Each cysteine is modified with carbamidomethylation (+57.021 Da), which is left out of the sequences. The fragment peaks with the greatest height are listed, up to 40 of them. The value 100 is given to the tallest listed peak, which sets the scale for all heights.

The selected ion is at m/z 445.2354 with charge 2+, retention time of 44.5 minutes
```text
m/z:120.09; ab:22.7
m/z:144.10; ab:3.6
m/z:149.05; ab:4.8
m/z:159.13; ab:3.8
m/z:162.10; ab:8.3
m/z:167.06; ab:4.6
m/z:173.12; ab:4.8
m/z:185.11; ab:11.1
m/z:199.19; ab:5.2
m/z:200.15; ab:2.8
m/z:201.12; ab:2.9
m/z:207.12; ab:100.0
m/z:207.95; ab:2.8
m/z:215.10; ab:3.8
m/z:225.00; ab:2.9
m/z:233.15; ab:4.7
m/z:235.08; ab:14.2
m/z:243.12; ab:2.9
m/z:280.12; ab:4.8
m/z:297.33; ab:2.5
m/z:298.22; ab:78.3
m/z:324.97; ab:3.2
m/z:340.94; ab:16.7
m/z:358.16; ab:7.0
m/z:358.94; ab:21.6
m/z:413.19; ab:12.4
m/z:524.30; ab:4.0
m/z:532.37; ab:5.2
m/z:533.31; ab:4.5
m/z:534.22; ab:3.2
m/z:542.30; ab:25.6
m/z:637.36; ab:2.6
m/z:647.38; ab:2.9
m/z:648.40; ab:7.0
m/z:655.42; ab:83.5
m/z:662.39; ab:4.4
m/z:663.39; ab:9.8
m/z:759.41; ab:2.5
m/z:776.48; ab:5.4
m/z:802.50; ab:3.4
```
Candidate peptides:
* SFLEDIR(+10) (99%)
Modified residues: a heavy SILAC label on R7; Formula: C33[13C]6H62N6[15N]4O13; Theoretical neutral mass: 888.4581 Da; Error: -2.0 ppm; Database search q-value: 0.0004; Protein's organism: Homo sapiens; Measured neutral mass: 888.456 Da
Fragment matches:
```text
m/z:120.09; ab:22.7; assignment:imm. F
m/z:144.10; ab:3.6; assignment:?
m/z:149.05; ab:4.8; assignment:?
m/z:159.13; ab:3.8; assignment:?
m/z:162.10; ab:8.3; assignment:?
m/z:167.06; ab:4.6; assignment:y1-H2O+
m/z:173.12; ab:4.8; assignment:?
m/z:185.11; ab:11.1; assignment:y1+
m/z:199.19; ab:5.2; assignment:?
m/z:200.15; ab:2.8; assignment:?
m/z:201.12; ab:2.9; assignment:?
m/z:207.12; ab:100.0; assignment:a2+
m/z:207.95; ab:2.8; assignment:?
m/z:215.10; ab:3.8; assignment:?
m/z:225.00; ab:2.9; assignment:?
m/z:233.15; ab:4.7; assignment:?
m/z:235.08; ab:14.2; assignment:b2+
m/z:243.12; ab:2.9; assignment:?
m/z:280.12; ab:4.8; assignment:y2-H2O+
m/z:297.33; ab:2.5; assignment:?
m/z:298.22; ab:78.3; assignment:y2+
m/z:324.97; ab:3.2; assignment:?
m/z:340.94; ab:16.7; assignment:?
m/z:358.16; ab:7.0; assignment:?
m/z:358.94; ab:21.6; assignment:?
m/z:413.19; ab:12.4; assignment:y3+
m/z:524.30; ab:4.0; assignment:y4-H2O+
m/z:532.37; ab:5.2; assignment:?
m/z:533.31; ab:4.5; assignment:?
m/z:534.22; ab:3.2; assignment:?
m/z:542.30; ab:25.6; assignment:y4+
m/z:637.36; ab:2.6; assignment:y5-H2O+
m/z:647.38; ab:2.9; assignment:?
m/z:648.40; ab:7.0; assignment:?
m/z:655.42; ab:83.5; assignment:y5+
m/z:662.39; ab:4.4; assignment:?
m/z:663.39; ab:9.8; assignment:?
m/z:759.41; ab:2.5; assignment:?
m/z:776.48; ab:5.4; assignment:?
m/z:802.50; ab:3.4; assignment:y6+
```

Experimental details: Organism(s): Homo sapiens. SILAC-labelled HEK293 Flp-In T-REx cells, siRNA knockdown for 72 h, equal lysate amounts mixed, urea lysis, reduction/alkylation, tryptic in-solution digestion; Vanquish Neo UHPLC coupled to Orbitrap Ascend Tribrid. Sample conditions: strain: HEK293 Flp-In T-REx; material: whole cell lysate; medium: SILAC DMEM high glucose with 10% dialyzed FBS; time: 72 h after siRNA transfection; silac mix: TRABD siRNA versus non-targeting siRNA. Cleavage enzyme: trypsin. Setup: Orbitrap Ascend, HCD. Fragments were measured at unit resolution, so match them within 0.5 m/z.